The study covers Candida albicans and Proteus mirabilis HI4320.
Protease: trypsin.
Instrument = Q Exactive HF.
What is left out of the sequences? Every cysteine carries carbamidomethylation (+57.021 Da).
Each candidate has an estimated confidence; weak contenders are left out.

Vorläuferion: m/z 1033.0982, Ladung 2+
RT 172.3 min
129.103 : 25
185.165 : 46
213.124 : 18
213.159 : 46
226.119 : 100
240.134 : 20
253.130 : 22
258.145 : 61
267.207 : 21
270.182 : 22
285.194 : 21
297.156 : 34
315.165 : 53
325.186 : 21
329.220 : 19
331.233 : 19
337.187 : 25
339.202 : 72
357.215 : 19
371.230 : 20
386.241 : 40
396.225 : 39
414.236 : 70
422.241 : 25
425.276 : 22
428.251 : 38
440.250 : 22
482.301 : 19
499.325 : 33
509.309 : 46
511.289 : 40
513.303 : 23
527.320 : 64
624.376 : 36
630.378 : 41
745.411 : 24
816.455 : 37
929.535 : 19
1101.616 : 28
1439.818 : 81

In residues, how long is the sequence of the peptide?
21 amino acid residues.

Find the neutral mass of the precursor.
The calculation (m/z − 1.00728) × 2 returns 2064.182 Da.

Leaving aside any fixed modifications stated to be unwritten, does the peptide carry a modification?
Nope.

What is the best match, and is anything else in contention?
IVTGVGVPQITAIADAVEALK, 98%

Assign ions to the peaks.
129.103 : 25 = y1-H2O
185.165 : 46 = a2
213.124 : 18 = ?
213.159 : 46 = b2
226.119 : 100 = ?
240.134 : 20 = internal VTG-H2O
253.130 : 22 = ?
258.145 : 61 = internal VTG
267.207 : 21 = ?
270.182 : 22 = ?
285.194 : 21 = ?
297.156 : 34 = ?
315.165 : 53 = internal TGVG
325.186 : 21 = internal VPQ
329.220 : 19 = ?
331.233 : 19 = y3
337.187 : 25 = ?
339.202 : 72 = internal PQI
357.215 : 19 = internal VTGV
371.230 : 20 = b4
386.241 : 40 = ?
396.225 : 39 = ?
414.236 : 70 = internal QITA
422.241 : 25 = ?
425.276 : 22 = ?
428.251 : 38 = ?
440.250 : 22 = internal PQIT
482.301 : 19 = ?
499.325 : 33 = a6
509.309 : 46 = b6-H2O
511.289 : 40 = internal PQITA
513.303 : 23 = ?
527.320 : 64 = b6
624.376 : 36 = internal PQITAI
630.378 : 41 = y6
745.411 : 24 = y7
816.455 : 37 = y8
929.535 : 19 = y9
1101.616 : 28 = y11
1439.818 : 81 = y14

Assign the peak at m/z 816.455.
m/z 816.455 is due to y8, that is, the last 8 residues (ADAVEALK), charge 1+.